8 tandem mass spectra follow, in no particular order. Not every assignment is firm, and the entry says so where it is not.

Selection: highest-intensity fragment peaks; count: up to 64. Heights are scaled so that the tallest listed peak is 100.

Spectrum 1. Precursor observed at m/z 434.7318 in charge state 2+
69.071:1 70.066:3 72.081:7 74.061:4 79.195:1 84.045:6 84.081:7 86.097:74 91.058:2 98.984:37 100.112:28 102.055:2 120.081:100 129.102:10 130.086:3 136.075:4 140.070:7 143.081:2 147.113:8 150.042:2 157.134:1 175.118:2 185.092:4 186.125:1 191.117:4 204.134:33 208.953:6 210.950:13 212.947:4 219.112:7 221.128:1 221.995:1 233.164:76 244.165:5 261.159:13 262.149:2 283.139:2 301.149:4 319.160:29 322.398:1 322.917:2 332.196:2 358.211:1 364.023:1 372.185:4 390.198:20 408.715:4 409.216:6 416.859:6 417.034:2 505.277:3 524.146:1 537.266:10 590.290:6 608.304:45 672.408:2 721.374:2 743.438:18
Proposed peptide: FIAFAN[Deamidated]GK, firm, 99%
Modified residues: deamidation on N6
Formula: C42H61N9O11
Theoretical neutral mass: 867.4491 Da
Fragment matches: y1 (147.113), y2 (204.134), y3 (319.160), y4 (390.198), y5 (537.266), y6 (608.304), b2 (261.159), b3 (332.196), y1-H2O (129.102), y1-NH3 (130.086), y2-H2O (186.125), y3-H2O (301.149), y4-H2O (372.185), a2 (233.164), internal-AF-CO (191.117), internal-AF (219.112), immonium K-NH3 (84.081), immonium L/I (86.097), immonium F (120.081)

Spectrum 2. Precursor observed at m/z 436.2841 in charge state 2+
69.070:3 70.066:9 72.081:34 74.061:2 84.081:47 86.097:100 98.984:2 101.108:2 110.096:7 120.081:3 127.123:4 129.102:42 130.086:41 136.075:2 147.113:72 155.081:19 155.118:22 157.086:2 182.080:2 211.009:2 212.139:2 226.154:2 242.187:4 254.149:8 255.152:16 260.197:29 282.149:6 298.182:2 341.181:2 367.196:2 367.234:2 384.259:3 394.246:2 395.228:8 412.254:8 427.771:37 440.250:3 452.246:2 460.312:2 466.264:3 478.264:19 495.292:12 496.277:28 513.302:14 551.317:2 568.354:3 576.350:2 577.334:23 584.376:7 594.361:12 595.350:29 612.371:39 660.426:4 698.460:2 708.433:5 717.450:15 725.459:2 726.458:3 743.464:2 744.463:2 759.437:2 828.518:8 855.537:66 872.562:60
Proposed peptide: [Delta:H(2)C(2)]-KGSITVIK, good, 90%
Modified residues: an acetaldehyde adduct on the N-terminus
Theoretical neutral mass: 870.5539 Da
Fragment matches: y1 (147.113), y2 (260.197), y4 (460.312), y6 (660.426), y7 (717.450), b1 (155.118), b2 (212.139), b4 (412.254), b5 (513.302), b6 (612.371), b7 (725.459), y1-H2O (129.102), y1-NH3 (130.086), y2-H2O (242.187), b4-H2O (394.246), b4-NH3 (395.228), b5-H2O (495.292), b5-NH3 (496.277), b6-H2O (594.361), b6-NH3 (595.350), b7-NH3 (708.433), a1 (127.123), a4 (384.259), a6 (584.376), p-NH3++ (427.771), immonium V (72.081), immonium T (74.061), immonium K-NH3 (84.081), immonium L/I (86.097), immonium K (101.108)

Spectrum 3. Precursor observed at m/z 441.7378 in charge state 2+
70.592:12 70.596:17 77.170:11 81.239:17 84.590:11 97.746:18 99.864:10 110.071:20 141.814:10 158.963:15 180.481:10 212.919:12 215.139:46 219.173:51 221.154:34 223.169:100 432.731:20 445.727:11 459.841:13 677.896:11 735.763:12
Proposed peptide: none found

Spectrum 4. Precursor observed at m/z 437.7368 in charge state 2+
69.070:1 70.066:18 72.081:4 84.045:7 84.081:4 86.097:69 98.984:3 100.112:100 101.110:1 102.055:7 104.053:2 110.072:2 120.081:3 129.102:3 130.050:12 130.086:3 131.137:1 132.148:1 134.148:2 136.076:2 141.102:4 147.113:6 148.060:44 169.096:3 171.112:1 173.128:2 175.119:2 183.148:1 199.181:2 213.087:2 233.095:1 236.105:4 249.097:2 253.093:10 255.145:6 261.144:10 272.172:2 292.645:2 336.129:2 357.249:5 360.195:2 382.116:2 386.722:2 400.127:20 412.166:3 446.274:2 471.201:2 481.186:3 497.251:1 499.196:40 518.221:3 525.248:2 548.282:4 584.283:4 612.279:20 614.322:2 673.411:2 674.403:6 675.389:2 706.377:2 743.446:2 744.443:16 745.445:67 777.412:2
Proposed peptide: none found

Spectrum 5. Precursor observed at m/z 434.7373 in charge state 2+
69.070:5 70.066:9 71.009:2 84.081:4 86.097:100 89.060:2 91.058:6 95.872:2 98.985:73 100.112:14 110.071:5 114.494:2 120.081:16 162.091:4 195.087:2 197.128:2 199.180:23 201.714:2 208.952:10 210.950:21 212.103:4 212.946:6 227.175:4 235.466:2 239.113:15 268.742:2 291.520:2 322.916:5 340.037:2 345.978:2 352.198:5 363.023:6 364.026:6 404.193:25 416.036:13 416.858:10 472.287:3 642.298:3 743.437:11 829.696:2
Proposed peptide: not identified

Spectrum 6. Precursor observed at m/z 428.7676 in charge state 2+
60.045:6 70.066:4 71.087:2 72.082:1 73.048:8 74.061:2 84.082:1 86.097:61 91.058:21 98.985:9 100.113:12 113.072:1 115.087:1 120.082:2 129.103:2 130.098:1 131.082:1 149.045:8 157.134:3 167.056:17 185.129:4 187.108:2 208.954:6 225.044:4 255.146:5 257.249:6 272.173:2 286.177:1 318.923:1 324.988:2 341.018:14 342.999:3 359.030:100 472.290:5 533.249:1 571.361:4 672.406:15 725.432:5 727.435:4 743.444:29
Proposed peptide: no peptide assigned

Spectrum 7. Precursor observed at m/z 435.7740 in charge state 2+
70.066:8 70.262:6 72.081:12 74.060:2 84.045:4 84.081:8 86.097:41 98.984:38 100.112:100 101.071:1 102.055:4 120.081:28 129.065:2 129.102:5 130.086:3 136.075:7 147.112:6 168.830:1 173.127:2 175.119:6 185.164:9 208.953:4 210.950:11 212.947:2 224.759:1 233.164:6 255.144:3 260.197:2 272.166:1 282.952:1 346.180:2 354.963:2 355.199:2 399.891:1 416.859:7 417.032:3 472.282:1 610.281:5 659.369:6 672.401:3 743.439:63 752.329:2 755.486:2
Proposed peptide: [Dimethyl]-VATVSLPR, good, 90%
Modified residues: dimethylation on the N-terminus
Formula: C39H71N11O11
Theoretical neutral mass: 869.5335 Da
Fragment matches: y1 (175.119), y4 (472.282), y6 (672.401), y7 (743.439), y2-NH3 (255.144), a1 (100.112), immonium P (70.066), immonium V (72.081), immonium T (74.060), immonium L/I (86.097)

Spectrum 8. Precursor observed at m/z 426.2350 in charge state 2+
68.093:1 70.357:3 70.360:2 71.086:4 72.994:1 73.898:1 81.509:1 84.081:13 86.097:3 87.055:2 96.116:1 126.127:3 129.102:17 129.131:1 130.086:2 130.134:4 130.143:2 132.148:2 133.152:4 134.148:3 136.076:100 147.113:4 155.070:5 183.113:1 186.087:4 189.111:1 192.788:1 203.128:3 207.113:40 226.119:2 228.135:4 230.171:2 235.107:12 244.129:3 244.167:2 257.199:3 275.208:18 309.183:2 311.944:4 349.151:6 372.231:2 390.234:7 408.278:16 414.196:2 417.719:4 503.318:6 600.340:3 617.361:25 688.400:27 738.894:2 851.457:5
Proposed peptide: YANLDKK, firm, 99%
Modified residues: none
Formula: C38H62N10O12
Theoretical neutral mass: 850.4549 Da
Termini: one end was not made by the enzyme
Fragment matches: y1 (147.113), y2 (275.208), y3 (390.234), y4 (503.318), y5 (617.361), y5++ (309.183), y6 (688.400), b2 (235.107), b3 (349.151), y1-H2O (129.102), y1-NH3 (130.086), y2-H2O (257.199), y5-NH3 (600.340), a2 (207.113), p-NH3++ (417.719), p (851.457), internal-AN (186.087), internal-NL (228.135), internal-DK (244.129), internal-ANLD (414.196), immonium K-NH3 (84.081), immonium L/I (86.097), immonium N (87.055), immonium Y (136.076)

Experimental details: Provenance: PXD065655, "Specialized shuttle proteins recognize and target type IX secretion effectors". The sample derives from Flavobacterium johnsoniae. Experimental condition: strain: CJ1827 (streptomycin-resistant derivative of ATCC 17061); material: cell lysate; medium: Casitone Yeast Extract (CYE); extract: anti-GFP co-immunoprecipitation after DSSO cross-linking. Peptides were produced with trypsin as the protease. Data acquired on Q Exactive Plus. Where isotope peaks gave a fragment's charge, it was converted to its singly charged m/z.